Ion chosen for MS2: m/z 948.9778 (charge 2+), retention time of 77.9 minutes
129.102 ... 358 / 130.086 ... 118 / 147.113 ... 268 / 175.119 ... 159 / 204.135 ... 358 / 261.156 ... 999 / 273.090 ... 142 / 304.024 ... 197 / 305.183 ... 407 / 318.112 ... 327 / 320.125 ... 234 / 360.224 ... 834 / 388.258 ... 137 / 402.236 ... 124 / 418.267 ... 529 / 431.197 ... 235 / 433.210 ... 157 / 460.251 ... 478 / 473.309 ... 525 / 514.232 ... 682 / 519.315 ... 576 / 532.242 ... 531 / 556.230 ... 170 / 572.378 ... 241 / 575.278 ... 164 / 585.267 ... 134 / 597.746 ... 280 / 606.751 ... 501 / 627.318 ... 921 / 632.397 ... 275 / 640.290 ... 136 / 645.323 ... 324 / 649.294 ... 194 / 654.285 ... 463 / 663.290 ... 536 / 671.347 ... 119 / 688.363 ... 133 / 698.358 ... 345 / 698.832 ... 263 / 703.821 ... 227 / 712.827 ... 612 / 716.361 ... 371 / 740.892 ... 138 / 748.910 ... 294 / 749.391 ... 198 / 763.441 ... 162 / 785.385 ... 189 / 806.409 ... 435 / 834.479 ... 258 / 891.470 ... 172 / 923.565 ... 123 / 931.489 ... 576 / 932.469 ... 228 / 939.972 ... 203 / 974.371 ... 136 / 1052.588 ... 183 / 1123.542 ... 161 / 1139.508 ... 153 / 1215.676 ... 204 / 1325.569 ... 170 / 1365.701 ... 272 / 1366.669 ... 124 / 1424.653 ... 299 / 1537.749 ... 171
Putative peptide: DGLN[Deamidated]GSHYEHTIVIVGGK
Confidence: moderate, 80%
Alternatives: none close
Precursor neutral mass: 1895.941 Da
Marked peaks: {"147.11": "y1", "204.14": "y2", "261.16": "y3", "360.22": "y4", "473.31": "y5", "572.38": "y6", "923.57": "y9", "1215.68": "y11", "748.91": "y14^2", "806.41": "y15^2", "891.47": "y17^2", "974.37": "b9", "556.23": "b10^2", "606.75": "b11^2", "1325.57": "b12", "663.29": "b12^2", "1424.65": "b13", "712.83": "b13^2", "1537.75": "b14", "129.10": "y1-18", "130.09": "y1-17", "597.75": "b11-18^2", "654.29": "b12-18^2", "703.82": "b13-18^2", "939.97": "prec-18^2"}

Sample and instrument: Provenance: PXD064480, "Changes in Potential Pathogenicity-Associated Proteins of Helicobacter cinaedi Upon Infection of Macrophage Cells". Taxon: Helicobacter cinaedi CCUG 18818 = ATCC BAA-847. Bacterial cells lysed in SDS/urea, reduced with DTT, alkylated with iodoacetamide, trypsin digested, StageTip desalted; nanoLC on 50 cm C18 column, Q Exactive HF-X DDA top-15 HCD; Mascot and X! Tandem search. Sample details: strain: ATCC BAA-847. Digestion enzyme: trypsin.